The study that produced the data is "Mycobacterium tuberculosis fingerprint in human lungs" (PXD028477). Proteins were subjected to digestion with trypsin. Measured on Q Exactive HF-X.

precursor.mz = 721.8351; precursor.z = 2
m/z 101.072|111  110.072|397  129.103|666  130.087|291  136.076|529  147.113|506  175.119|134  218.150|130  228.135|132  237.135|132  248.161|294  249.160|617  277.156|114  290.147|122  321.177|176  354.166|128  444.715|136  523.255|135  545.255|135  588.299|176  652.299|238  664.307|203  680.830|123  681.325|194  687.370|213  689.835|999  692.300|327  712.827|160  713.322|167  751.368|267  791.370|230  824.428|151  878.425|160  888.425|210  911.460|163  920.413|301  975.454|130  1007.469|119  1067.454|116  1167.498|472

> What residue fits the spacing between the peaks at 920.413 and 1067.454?
The residue matching the gap of 147.041 is methionine (M) with oxidation, residue mass 147.035.

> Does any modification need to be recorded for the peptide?
Yes. Modification entry: cyclisation to pyroglutamate on the N-terminus and oxidation on M9.

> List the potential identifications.
[-17.0265]-QEINSHVEM[+15.9949]QTK (prob. 0.99)

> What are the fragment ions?
147.113 is y(1), 248.161 is y(2), 523.255 is y(4), 652.299 is y(5), 751.368 is y(6), 888.425 is y(7), 444.715 is y(7)^2, 975.454 is y(8), 545.255 is y(9)^2, 354.166 is b(3), 692.300 is b(6), 791.370 is b(7), 920.413 is b(8), 1067.454 is b(9), 129.103 is y(1)-H2O, 130.087 is y(1)-NH3, 588.299 is y(5)-CH4SO, 687.370 is y(6)-CH4SO, 824.428 is y(7)-CH4SO, 911.460 is y(8)-CH4SO, 664.307 is a(6), 689.835 is precursor-CH4SO^2, 712.827 is precursor-H2O^2, 713.322 is precursor-NH3^2, 228.135 is internal IN, 237.135 is internal HV, 101.072 is immonium Q, 110.072 is immonium H
Apparently also in the isolation window: YIC[+57.0215]ENQDSISSK, charge 2, m/z 722.32; its peaks: 277.156 is b(2), 321.177 is y(3), 878.425 is y(8), 1007.469 is y(9), 1167.498 is y(10)